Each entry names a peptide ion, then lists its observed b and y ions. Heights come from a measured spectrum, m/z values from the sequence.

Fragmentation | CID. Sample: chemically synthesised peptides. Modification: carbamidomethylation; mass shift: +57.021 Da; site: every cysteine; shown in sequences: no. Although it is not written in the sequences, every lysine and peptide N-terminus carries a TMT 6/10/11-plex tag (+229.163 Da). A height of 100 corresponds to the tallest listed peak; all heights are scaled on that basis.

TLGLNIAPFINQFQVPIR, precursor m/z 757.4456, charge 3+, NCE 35
1358.758	21 (y11)
1269.777	8 (b10)
1156.693	5 (b9)
1114.637	3 (y9)
1001.553	18 (y8)
914.017	41 (y16^2+)
912.572	77 (b7)
887.510	5 (y7)
841.534	26 (b6)
728.450	36 (b5)
715.401	13 (y12^2+)
679.883	64 (y11^2+)
631.356	5 (y10^2+)
614.407	8 (b4)
612.383	18 (y5)
501.323	5 (b3)
484.324	41 (y4)
444.302	3 (b2)
385.256	100 (y3)
331.218	3 (b1)
242.666	5 (y4^2+)

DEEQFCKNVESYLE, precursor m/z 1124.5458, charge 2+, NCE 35
1903.895	5 (y13)
1774.852	3 (y12)
1737.852	1 (b10)
1645.809	5 (y11)
1608.809	3 (b9)
1517.751	5 (y10)
1509.741	4 (b8)
1395.698	4 (b7)
1370.682	7 (y9)
1210.652	5 (y8)
1051.019	100 (b13^2+)
1038.440	6 (b6)
994.477	53 (b12^2+)
912.946	62 (b11^2+)
878.409	10 (b5)
869.430	93 (b10^2+)
804.908	30 (b9^2+)
755.374	23 (b8^2+)
731.341	8 (b4)
698.353	7 (b7^2+)
603.282	9 (b3)
474.240	7 (b2)
345.197	5 (b1)

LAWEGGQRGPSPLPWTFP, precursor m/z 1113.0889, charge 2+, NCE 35
1963.039	1 (b16)
1882.923	6 (y17)
1861.991	1 (b15)
1811.886	7 (y16)
1625.807	8 (y15)
1578.859	30 (b13)
1496.765	19 (y14)
1439.743	3 (y13)
1382.722	2 (y12)
1368.722	9 (b11)
1281.690	1 (b10)
1254.663	4 (y11)
1184.637	4 (b9)
1127.616	7 (b8)
1098.562	3 (y10)
1055.557	100 (b17^2+)
1041.540	35 (y9)
982.023	71 (b16^2+)
971.515	7 (b7)
944.488	2 (y8)
941.965	2 (y17^2+)
931.499	33 (b15^2+)
857.456	3 (y7)
843.456	4 (b6)
838.460	8 (b14^2+)
813.407	1 (y15^2+)
789.933	22 (b13^2+)
786.435	3 (b5)
733.391	1 (b12^2+)
729.413	19 (b4)
684.865	3 (b11^2+)
647.319	6 (y5)
600.371	6 (b3)
414.291	9 (b2)
343.254	4 (b1)

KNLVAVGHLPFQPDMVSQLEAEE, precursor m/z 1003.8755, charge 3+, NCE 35
1619.726	6 (y14)
1431.783	2 (b22^2+)
1390.893	10 (b9)
1375.605	2 (y12)
1367.262	12 (b21^2+)
1331.743	18 (b20^2+)
1277.809	3 (b8)
1267.222	28 (b19^2+)
1247.546	12 (y11)
1212.099	14 (y22^2+)
1210.680	35 (b18^2+)
1155.078	2 (y21^2+)
1146.651	13 (b17^2+)
1140.750	4 (b7)
1103.135	79 (b16^2+)
1083.729	7 (b6)
1053.600	24 (b15^2+)
1013.483	1 (y18^2+)
988.080	8 (b14^2+)
984.661	4 (b5)
963.949	1 (y17^2+)
930.567	5 (b13^2+)
913.624	4 (b4)
904.426	2 (y8)
882.040	100 (b12^2+)
818.011	22 (b11^2+)
814.555	2 (b3)
805.357	5 (y7)
744.477	2 (b10^2+)
718.325	2 (y6)
701.471	1 (b2)
695.950	54 (b9^2+)
639.408	29 (b8^2+)
590.267	3 (y5)
587.428	2 (b1)
570.879	7 (b7^2+)
542.368	7 (b6^2+)
492.834	5 (b5^2+)
477.183	1 (y4)
457.315	4 (b4^2+)
407.781	2 (b3^2+)
348.140	1 (y3)

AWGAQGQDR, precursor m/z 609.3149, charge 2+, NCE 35
1043.511	100 (b8)
928.484	19 (b7)
917.422	86 (y8)
800.425	16 (b6)
743.404	45 (b5)
731.343	50 (y7)
674.322	10 (y6)
615.345	22 (b4)
603.284	5 (y5)
544.308	38 (b3)
487.287	31 (b2)
475.226	14 (y4)
459.215	36 (y8^2+)
418.204	2 (y3)
366.175	2 (y7^2+)
302.146	3 (y5^2+)
301.207	43 (b1)
290.146	2 (y2)
175.119	12 (y1)